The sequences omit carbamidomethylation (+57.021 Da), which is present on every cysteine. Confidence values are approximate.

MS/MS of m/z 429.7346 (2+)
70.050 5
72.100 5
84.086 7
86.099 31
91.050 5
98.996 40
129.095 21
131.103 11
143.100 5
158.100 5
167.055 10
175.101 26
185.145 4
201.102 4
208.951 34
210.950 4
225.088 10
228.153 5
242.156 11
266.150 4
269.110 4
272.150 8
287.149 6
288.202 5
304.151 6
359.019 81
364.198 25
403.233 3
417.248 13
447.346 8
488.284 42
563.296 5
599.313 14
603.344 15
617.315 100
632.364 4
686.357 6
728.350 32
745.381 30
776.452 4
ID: LQEALER
Confidence: 80%
Alternative assignments: LQEAELR (5%)
More than one sequence is compatible with the scan.
Matched peaks (top candidate):
  86.099 imm(L/I)
  417.248 y3
  488.284 y4
  599.313 y5-H2O
  617.315 y5
  728.350 y6-NH3
  745.381 y6

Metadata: organism=Homo sapiens. Recorded for this sample: material: skin tissue, formalin-fixed paraffin-embedded, laser-capture microdissected; clinical group: cutaneous squamous cell carcinoma tumor. The protein sample was treated with trypsin for digestion. Acquired on LTQ Orbitrap.